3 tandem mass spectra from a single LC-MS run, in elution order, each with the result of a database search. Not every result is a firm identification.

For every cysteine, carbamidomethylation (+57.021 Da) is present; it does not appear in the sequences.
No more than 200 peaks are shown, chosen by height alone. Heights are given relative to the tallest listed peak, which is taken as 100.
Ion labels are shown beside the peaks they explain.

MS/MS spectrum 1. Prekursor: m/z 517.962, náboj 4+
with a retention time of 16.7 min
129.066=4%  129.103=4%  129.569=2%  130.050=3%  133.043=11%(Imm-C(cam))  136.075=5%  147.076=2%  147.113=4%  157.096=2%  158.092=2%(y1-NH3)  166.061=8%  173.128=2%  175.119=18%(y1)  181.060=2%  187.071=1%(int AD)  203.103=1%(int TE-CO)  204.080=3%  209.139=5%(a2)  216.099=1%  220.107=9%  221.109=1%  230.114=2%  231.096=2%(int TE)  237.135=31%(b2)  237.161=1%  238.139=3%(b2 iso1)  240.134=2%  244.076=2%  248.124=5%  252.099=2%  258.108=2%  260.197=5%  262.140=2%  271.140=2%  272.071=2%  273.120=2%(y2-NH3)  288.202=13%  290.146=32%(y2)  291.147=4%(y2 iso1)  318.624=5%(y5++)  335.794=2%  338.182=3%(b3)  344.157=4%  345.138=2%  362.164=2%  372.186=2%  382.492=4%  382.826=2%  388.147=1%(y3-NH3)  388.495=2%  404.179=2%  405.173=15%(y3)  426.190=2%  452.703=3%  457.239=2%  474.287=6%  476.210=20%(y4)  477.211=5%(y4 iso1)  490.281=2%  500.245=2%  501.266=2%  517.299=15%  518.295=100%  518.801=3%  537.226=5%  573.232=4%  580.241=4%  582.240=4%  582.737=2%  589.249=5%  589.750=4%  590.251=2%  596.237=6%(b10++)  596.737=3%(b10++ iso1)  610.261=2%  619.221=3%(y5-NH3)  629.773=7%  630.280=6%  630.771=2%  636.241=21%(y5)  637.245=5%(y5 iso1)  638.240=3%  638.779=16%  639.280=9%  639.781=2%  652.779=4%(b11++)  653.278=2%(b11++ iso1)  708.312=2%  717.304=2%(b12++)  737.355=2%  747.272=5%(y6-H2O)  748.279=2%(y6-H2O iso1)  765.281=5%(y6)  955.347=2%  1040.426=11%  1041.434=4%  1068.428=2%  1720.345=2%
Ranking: {"VHTECCHGD(-h2o)LLECADDR": "60%", "VHTE(-h2o)CCHGDLLECADDR": "25%"}
Same sequence; the site is what is uncertain.
Protein: Albumin (ALB, P02768)
Species: Homo sapiens

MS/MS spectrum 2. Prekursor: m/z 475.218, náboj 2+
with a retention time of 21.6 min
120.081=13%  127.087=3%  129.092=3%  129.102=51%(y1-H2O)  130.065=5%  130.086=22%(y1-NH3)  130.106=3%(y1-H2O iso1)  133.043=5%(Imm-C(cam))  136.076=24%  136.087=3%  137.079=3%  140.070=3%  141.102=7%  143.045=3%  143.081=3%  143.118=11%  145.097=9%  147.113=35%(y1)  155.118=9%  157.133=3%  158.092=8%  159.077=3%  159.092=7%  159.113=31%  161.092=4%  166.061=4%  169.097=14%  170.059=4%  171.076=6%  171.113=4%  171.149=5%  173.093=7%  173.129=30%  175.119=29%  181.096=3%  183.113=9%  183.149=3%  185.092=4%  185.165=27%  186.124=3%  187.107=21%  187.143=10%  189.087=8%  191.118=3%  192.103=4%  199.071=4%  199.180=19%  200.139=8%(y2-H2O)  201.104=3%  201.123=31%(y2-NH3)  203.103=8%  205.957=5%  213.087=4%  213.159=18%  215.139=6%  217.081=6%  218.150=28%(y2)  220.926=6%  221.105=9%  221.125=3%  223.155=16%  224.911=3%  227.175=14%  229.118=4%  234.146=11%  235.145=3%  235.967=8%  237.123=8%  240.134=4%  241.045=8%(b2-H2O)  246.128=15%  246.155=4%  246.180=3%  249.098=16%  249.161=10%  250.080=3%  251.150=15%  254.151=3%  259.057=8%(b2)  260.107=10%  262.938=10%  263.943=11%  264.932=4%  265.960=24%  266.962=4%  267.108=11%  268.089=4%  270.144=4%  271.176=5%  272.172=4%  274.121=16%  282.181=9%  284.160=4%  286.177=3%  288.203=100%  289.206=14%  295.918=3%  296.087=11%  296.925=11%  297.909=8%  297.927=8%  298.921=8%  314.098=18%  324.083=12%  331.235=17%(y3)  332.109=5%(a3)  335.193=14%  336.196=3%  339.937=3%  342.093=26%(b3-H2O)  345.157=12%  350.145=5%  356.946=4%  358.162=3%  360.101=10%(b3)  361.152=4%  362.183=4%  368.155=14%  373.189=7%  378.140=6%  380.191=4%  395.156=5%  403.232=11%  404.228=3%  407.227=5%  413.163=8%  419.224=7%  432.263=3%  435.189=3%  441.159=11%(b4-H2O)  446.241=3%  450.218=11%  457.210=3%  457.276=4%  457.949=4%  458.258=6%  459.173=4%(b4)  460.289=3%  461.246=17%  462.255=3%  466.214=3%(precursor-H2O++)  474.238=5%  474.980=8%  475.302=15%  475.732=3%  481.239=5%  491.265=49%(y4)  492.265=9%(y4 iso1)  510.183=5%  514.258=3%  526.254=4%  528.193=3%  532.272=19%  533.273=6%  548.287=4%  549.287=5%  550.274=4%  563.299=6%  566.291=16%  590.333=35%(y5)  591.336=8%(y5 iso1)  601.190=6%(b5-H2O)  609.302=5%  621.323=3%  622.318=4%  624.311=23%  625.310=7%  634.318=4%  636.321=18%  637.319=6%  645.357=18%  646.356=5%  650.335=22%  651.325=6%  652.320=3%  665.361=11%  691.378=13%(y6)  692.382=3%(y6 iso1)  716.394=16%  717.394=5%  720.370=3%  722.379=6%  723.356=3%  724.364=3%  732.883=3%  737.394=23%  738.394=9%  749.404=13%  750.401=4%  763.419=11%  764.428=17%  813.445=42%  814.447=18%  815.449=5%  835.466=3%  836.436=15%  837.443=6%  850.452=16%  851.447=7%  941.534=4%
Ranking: {"(fo)-DDTVCLAK": "85%"}
Matched intensity: 20%
Protein: Serotransferrin (TF, P02787)
Species: Homo sapiens

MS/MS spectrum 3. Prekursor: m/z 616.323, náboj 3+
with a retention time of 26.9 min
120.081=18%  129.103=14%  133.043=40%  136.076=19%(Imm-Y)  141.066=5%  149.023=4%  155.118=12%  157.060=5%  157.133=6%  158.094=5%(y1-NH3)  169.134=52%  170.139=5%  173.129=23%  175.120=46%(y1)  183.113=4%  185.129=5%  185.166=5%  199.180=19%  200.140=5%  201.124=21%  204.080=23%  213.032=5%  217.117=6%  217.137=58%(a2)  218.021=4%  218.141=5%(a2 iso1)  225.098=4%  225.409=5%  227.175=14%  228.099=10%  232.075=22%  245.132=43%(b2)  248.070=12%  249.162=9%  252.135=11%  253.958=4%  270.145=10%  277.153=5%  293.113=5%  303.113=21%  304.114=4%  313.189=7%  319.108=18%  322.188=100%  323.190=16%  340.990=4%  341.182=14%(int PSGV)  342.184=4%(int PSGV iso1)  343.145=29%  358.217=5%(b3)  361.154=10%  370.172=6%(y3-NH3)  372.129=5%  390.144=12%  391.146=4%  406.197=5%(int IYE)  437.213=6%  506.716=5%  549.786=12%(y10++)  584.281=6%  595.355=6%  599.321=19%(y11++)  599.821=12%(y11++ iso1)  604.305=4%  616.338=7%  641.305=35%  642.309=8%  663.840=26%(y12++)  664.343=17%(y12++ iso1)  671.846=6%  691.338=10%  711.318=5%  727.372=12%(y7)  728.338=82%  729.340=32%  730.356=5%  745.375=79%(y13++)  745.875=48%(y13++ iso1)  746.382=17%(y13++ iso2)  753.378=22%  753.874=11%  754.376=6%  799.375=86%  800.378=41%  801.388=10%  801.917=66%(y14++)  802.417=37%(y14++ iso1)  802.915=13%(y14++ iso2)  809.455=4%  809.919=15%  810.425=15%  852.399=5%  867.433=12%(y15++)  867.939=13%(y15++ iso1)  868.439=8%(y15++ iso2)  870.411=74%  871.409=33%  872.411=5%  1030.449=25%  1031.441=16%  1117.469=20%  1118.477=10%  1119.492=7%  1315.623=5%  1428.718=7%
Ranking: {"LMIYEVSNR(me)PSGVPDR": "85%"}
Matched intensity: 32%
Protein: Immunoglobulin lambda variable 2-18 (IGLV2-18, A0A075B6J9)
Species: Homo sapiens

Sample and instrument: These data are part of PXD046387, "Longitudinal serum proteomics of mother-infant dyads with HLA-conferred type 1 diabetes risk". The analysed material came from Homo sapiens. Conditions of this sample: material: serum; clinical group: HLA-conferred type 1 diabetes risk; time: time of delivery. Enzyme: trypsin. Instrument used: Q Exactive HF. Fragmentation used: HCD.